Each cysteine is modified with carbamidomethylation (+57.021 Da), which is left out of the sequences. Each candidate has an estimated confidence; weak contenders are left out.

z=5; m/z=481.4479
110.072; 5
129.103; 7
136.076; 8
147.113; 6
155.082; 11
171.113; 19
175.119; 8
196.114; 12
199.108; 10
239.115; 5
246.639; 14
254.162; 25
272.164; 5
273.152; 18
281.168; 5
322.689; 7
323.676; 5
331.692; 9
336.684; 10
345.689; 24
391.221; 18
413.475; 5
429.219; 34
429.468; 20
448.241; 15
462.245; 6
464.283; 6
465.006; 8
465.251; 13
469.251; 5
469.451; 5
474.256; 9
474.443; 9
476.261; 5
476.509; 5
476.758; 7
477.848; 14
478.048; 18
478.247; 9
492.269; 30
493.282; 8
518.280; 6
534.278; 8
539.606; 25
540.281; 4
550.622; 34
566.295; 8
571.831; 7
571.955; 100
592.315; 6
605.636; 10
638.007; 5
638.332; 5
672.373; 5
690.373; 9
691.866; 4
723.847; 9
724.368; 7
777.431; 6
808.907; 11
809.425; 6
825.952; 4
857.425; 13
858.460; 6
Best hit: RPHTPTPGIYM[Oxidation]GRPTYGSSRR
Confidence in the match: 99%
Mods: oxidation on M11
Formula: C103H163N35O30S
Monoisotopic mass: 2402.2026 Da
Error: +0.2 ppm
Bonds covered: 10 of 20
Observed mass: 2402.203 Da
Fragment ions: y1+ (175.119); y8++ (462.245); y9++ (540.281); y12++ (723.847); y14++ (808.907); y14+++ (539.606); y15++ (857.425); y15+++ (571.955); y16+++ (605.636); b2+ (254.162); b3+ (391.221); b3++ (196.114); b4+ (492.269); b4++ (246.639); b6+ (690.373); b6++ (345.689); b4-H2O+ (474.256); b6-H2O++ (336.684); p-H2O^5 (477.848); p-NH3^5 (478.048); int. PG (155.082); int. GI (171.113); int. TP (199.108); int. HT (239.115); imm(H) (110.072); imm(Y) (136.076); p-NH3^5 13C (478.247)

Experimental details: Taxon: Homo sapiens. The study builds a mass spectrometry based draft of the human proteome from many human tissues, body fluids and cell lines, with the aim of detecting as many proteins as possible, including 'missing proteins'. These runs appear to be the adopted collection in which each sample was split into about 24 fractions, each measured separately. Cleaved with trypsin. The peptide ions were fragmented by HCD.